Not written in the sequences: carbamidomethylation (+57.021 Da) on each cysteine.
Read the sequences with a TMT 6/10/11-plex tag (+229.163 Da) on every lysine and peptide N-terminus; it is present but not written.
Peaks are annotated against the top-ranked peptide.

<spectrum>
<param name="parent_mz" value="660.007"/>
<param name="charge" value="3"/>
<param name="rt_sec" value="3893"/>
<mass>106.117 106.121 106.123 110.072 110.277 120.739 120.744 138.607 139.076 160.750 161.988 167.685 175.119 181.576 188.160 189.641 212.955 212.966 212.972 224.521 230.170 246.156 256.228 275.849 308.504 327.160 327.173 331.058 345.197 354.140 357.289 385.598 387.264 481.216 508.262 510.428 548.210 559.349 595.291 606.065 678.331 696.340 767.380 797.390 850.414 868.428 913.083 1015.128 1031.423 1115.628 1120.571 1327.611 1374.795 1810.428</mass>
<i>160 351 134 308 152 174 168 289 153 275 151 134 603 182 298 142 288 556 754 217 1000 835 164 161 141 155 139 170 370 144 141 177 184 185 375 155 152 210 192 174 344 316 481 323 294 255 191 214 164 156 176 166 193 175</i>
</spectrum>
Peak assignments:
  110.072 imm. H
  175.119 y1
  230.170 cleaved tag
  246.156 y2
  345.197 b1
  354.140 internal THD
  481.216 y4-NH3
  508.262 b2
  595.291 b3
  678.331 b4-H2O
  696.340 b4
  767.380 b5
  797.390 y7
  850.414 b6-H2O
  868.428 b6
Interpretation: DYSTATVTLPTTHDAR
Probability: 99%
Mods: only the fixed ones
Formula: C82[13C]4H137N22[15N]O30
Matched intensity: 43%
Backbone bonds with an ion: 9 of 15
Organism: Drosophila melanogaster
Observed mass: 1976.999 Da
Order not shown by the fragments: V7-L9, P10-D14

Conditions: The sample originates from Drosophila melanogaster. Recorded for this sample: material: whole embryos; time: 3-5 h after egg laying (post-MZT); extract: iPOND streptavidin pull-down of EdU-labelled nascent chromatin; multiplexed conditions: EdU pulse and thymidine chase replicates. Digestion was done with trypsin. Precursor fragmentation: HCD.